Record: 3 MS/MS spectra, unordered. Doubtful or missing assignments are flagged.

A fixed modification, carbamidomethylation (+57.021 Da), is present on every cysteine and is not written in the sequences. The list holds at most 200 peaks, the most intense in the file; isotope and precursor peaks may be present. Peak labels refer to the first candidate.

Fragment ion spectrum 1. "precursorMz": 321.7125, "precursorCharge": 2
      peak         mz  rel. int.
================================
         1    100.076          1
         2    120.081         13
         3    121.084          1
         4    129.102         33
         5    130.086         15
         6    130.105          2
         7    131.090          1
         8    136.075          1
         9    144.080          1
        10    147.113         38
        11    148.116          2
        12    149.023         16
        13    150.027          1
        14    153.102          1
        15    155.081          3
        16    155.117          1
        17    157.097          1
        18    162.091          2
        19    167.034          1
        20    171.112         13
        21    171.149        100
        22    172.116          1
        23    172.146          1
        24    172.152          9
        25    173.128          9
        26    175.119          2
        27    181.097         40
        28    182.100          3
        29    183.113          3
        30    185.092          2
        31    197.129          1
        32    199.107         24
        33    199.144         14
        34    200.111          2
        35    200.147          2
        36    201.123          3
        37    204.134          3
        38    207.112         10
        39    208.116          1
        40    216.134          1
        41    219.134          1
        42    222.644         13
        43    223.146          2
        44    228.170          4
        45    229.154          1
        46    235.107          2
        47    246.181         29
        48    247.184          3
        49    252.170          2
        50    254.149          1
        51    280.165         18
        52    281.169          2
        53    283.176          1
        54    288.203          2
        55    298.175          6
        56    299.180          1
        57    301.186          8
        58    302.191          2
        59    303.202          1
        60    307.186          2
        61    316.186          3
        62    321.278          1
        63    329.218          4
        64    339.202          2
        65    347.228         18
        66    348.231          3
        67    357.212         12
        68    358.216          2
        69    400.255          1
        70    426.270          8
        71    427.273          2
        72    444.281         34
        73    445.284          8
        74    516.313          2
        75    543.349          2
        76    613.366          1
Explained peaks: 444.281 [y5], 543.349 [y6], 199.144 [b2], 171.149 [a2], 172.152 [a2 M+1], 200.147 [b2 M+1], 445.284 [y5 M+1]
Proposed peptides:
1. VVLAIAG (confidence 0.80)
2. something unlisted (confidence 0.20)

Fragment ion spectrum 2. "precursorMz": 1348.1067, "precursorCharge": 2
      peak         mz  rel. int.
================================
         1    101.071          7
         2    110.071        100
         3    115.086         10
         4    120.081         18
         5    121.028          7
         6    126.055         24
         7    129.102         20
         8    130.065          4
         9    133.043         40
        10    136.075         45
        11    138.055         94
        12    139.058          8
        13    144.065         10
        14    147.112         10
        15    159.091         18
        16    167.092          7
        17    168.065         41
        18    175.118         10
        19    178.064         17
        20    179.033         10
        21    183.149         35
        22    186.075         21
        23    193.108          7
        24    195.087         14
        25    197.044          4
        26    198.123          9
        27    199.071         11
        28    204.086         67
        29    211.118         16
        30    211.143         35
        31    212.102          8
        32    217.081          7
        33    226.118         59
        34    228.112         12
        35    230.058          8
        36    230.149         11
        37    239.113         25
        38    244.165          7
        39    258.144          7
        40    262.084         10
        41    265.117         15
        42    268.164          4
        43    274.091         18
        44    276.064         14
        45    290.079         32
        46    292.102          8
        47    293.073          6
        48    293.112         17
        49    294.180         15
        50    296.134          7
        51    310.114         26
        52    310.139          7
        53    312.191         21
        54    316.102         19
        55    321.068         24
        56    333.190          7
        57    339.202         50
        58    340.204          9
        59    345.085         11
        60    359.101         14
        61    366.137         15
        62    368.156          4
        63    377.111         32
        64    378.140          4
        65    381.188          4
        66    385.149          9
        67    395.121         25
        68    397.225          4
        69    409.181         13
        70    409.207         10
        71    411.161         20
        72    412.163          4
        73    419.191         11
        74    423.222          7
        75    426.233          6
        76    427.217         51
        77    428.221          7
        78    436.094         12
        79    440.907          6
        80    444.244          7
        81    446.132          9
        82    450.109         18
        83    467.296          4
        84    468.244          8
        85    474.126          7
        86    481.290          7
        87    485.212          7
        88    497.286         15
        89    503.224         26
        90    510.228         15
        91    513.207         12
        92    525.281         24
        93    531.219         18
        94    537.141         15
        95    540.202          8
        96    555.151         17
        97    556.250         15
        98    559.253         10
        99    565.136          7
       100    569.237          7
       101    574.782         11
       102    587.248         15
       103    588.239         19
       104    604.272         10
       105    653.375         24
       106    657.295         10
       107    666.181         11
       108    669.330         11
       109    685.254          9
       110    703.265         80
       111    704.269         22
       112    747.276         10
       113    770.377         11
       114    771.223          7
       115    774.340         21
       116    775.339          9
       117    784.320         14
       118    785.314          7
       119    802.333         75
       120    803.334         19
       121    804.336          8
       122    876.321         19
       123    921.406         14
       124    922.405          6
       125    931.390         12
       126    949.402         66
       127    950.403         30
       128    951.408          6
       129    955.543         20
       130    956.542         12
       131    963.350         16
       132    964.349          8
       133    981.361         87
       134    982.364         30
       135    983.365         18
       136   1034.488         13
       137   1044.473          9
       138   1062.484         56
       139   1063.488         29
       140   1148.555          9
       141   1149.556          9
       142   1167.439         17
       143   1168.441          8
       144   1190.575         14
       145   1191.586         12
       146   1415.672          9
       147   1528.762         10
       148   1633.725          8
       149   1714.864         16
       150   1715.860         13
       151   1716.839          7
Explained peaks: 395.121 [y3], 555.151 [y4], 771.223 [y6], 981.361 [y8], 1167.439 [y9], 1633.725 [y13], 293.112 [b2], 531.219 [b4], 588.239 [b5], 703.265 [b6], 802.333 [b7], 949.402 [b8], 1062.484 [b9], 1190.575 [b10], 1528.762 [b13], 1714.864 [b14], 217.081 [y2-H2O], 377.111 [y3-H2O], 537.141 [y4-H2O], 963.350 [y8-H2O], 513.207 [b4-H2O], 685.254 [b6-H2O], 784.320 [b7-H2O], 931.390 [b8-H2O], 1044.473 [b9-H2O], 265.117 [a2], 503.224 [a4], 774.340 [a7], 921.406 [a8], 1034.488 [a9], 294.180 [int(PLT-H2O)], 296.134 [int(THG)], 310.114 [int(HGD)], 312.191 [int(PLT)], 339.202 [int(PQL)], 368.156 [int(ETH)], 409.181 [int(HGDV)], 411.161 [int(THGD)], 419.191 [int(GDVF)], 427.217 [int(PLTD)], 436.094 [int(DCC)], 450.109 [int(CCE)], 467.296 [int(IKPQ)], 525.281 [int(PQLW)], 565.136 [int(DCCE)], 587.248 [int(PLTDC)], 747.276 [int(PLTDCC)], 101.071 [Imm-Q], 110.071 [Imm-H], 120.081 [Imm-F], 133.043 [Imm-C(cam)], 136.075 [Imm-Y], 159.091 [Imm-W], 340.204 [int(PQL) M+1], 412.163 [int(THGD) M+1], 428.221 [int(PLTD) M+1], 704.269 [b6 M+1], 775.339 [a7 M+1], 803.334 [b7 M+1], 804.336 [b7 M+2], 922.405 [a8 M+1], 950.403 [b8 M+1], 951.408 [b8 M+2], 964.349 [y8-H2O M+1], 982.364 [y8 M+1], 983.365 [y8 M+2], 1063.488 [b9 M+1], 1168.441 [y9 M+1], 1191.586 [b10 M+1], 1715.860 [b14 M+1]
Proposed peptides:
1. YETHGDVFIKPQLWPLTDCCES (confidence 0.99)
Calculated monoisotopic mass: 2694.2094 Da; Intensity explained: 57%; Protein's organism: Rattus norvegicus

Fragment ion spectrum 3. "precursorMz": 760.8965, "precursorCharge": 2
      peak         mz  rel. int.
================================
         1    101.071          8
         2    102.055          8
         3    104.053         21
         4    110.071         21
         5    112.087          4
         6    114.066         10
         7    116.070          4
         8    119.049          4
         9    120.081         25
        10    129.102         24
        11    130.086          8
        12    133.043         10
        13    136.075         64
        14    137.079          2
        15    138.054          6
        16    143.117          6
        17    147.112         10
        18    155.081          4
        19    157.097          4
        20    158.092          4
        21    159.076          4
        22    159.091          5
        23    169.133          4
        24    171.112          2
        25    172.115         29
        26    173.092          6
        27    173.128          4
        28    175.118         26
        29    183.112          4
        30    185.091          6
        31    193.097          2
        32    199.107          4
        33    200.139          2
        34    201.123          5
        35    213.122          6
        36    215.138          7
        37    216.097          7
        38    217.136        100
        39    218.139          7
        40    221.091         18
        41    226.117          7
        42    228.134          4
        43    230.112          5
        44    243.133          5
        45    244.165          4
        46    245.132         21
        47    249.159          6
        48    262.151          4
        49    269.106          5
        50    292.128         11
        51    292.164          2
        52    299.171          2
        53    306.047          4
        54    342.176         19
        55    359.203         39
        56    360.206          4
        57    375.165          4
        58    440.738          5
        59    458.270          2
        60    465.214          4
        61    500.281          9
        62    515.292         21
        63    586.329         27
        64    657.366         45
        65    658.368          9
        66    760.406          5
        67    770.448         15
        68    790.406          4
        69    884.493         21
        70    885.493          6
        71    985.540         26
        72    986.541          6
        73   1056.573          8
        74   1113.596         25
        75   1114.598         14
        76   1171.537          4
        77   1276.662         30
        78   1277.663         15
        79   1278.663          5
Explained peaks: 175.118 [y1], 262.151 [y2], 359.203 [y3], 458.270 [y4], 515.292 [y5], 586.329 [y6], 657.366 [y7], 770.448 [y8], 884.493 [y9], 985.540 [y10], 1056.573 [y11], 1113.596 [y12], 1276.662 [y13], 245.132 [b2], 465.214 [b4], 158.092 [y1-NH3], 342.176 [y3-NH3], 217.136 [a2], 129.102 [int(GV-CO)], 155.081 [int(AT-H2O)], 157.097 [int(GV)], 173.092 [int(AT)], 185.091 [int(PS)], 193.097 [int(YG-CO)], 200.139 [int(NL-CO)], 216.097 [int(TN)], 221.091 [int(YG)], 228.134 [int(NL)], 230.112 [int(GAT)], 292.128 [int(YGA)], 299.171 [int(NLA)], 104.053 [Imm-M], 112.087 [Imm-R-NH3], 136.075 [Imm-Y], 137.079 [Imm-Y M+1], 218.139 [a2 M+1], 360.206 [y3 M+1], 658.368 [y7 M+1], 885.493 [y9 M+1], 986.541 [y10 M+1], 1114.598 [y12 M+1], 1277.663 [y13 M+1], 1278.663 [y13 M+2]
Proposed peptides:
1. MIYGATNLAAGVPSR (confidence 0.99)
Calculated monoisotopic mass: 1519.7817 Da; Intensity explained: 72%

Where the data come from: Taxon: Rattus norvegicus. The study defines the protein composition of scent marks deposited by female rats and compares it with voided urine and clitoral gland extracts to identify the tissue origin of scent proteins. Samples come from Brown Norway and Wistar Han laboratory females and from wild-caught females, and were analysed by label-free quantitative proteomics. Scent marks, urine or clitoral gland extracts diluted in 25 mM ammonium bicarbonate, in-solution trypsin digestion; nanoLC C18 (50 cm) 3-40% acetonitrile gradient, Q Exactive or Q Exactive HF, DDA top-10 HCD, label-free quantification. Proteins were digested with trypsin.